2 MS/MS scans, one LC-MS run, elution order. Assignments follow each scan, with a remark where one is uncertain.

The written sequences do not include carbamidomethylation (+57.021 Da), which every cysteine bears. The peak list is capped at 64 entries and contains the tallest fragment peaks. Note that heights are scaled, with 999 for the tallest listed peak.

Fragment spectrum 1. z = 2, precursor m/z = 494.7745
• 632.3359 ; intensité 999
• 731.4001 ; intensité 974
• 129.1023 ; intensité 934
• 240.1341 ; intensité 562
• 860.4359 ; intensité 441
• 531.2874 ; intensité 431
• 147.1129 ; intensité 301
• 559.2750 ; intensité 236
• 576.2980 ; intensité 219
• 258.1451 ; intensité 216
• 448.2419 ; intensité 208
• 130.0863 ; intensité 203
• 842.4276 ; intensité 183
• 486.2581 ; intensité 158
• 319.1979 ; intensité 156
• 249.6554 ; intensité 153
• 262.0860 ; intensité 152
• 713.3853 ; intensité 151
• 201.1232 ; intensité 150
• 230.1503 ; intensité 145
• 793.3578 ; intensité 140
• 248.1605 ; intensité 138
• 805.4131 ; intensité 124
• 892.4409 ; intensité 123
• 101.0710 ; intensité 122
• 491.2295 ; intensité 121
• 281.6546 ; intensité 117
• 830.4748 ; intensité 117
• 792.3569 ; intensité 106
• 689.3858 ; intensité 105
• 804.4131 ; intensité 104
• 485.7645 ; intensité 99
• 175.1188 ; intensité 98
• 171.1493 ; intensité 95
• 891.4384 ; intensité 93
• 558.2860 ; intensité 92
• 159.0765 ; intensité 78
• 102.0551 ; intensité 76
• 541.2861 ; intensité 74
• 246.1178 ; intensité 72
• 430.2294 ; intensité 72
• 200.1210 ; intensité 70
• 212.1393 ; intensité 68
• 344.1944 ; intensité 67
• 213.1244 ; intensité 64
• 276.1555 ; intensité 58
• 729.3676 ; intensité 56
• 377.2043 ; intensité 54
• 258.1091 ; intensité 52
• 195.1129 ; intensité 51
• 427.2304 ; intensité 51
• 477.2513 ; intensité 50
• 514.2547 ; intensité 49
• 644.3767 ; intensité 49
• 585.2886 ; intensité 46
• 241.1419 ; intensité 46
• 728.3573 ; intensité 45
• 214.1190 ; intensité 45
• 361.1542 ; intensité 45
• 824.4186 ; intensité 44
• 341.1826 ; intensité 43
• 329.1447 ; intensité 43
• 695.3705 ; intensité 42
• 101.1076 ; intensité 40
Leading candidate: EKTPRETK
Estimated confidence: 0.50
Peak assignments: immonium K 101.1076 | a1 102.0551 | y1-H2O 129.1023 | y1-NH3 130.0863 | y1 147.1129 | a2 230.1503 | b2-H2O 240.1341 | y2 248.1605 | b2 258.1451 | b3-H2O 341.1826 | y3 377.2043 | precursor-H2O++ 485.7645 | precursor-NH3++ 486.2581 | y6-H2O 713.3853 | y6 731.4001 | b7-H2O 824.4186 | b7 842.4276
Likely also present: TKNM[+15.9949]VSDIQEATK [z=3] - y3 319.1979 | b3 344.1944 | y4 448.2419 | b4 491.2295 | y5 576.2980 | y6 689.3858 | b7 792.3569 | y7 804.4131 | y8 891.4384

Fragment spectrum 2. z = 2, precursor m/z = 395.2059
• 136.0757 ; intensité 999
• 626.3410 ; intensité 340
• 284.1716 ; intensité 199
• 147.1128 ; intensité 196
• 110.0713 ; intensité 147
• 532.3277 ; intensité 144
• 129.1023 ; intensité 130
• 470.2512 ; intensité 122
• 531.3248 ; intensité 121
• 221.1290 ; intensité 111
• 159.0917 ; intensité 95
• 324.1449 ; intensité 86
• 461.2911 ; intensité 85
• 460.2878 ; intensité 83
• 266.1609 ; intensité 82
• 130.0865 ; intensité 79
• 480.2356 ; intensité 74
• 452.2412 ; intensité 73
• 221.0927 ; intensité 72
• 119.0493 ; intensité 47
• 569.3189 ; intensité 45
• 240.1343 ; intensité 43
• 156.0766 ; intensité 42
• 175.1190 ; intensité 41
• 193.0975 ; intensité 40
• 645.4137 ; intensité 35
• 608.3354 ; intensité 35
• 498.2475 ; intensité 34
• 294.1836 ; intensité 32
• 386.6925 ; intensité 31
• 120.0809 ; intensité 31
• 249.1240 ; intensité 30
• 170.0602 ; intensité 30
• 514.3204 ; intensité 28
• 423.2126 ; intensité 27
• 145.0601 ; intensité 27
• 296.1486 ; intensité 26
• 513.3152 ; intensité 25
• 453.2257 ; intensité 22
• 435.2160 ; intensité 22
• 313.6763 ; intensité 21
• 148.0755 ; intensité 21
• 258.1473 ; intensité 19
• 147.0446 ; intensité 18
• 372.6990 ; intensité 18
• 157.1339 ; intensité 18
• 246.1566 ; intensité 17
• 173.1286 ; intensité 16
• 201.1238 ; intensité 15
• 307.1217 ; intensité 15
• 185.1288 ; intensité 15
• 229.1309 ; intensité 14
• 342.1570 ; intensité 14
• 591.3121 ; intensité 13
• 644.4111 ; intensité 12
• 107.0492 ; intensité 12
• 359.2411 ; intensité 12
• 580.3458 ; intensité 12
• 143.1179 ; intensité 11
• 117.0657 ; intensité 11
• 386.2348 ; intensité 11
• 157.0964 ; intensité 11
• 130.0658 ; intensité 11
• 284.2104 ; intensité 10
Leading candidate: not identified
A peptide near this m/z would explain some peaks: GSLATLAR [z=2] - b2 145.0601 | y1 175.1190 | y2 246.1566 | b3 258.1473 | y3 359.2411 | y4 460.2878 | y5 531.3248 | y6 644.4111

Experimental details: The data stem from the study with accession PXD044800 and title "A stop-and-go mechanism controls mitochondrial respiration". The origin of the sample is Saccharomyces cerevisiae. Recorded for this sample: material: mitochondria. Protease for the digest: trypsin. The instrument was Orbitrap Exploris 480.